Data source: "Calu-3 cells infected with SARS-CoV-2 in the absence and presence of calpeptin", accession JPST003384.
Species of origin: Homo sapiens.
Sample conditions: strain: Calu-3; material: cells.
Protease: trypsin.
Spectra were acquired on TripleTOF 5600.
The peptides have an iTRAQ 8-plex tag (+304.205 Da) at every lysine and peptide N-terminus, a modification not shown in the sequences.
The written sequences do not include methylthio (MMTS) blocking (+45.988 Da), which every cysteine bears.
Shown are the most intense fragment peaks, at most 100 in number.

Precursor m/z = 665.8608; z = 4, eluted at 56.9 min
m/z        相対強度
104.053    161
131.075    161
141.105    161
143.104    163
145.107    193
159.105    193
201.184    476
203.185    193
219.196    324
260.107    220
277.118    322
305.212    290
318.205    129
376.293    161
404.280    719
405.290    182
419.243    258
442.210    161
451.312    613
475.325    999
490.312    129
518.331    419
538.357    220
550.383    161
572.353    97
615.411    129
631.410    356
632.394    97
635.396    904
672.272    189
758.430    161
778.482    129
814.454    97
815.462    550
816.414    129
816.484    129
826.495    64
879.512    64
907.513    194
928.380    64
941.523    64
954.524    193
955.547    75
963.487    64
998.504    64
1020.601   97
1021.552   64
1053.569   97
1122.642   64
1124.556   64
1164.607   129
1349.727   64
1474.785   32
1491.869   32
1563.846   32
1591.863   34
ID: NVIFEISPTEEVGDFEVK
Reliability: 98%
Next best: -
Chemical formula: C107[13C]14H190N26[15N]2O38; Calculated monoisotopic mass: 2659.4206 Da; Matched intensity: 21%; Cleavages seen: 10 of 17; From protein: Ras GTPase-activating-like protein IQGAP1 (IQGAP1, P46940); Residues: 1587-1604; Observed mass: 2659.414 Da; Order taken from the database: N1-V2, S7-E11, V12-G13, F15-E16
Annotated peaks: 451.312 y1, 518.331 b2, 631.410 b3, 305.212 tag ion, 907.513 b5, 550.383 y2, 778.482 b4, 1020.601 b6, 826.495 y4, 941.523 y5, 1563.846 b11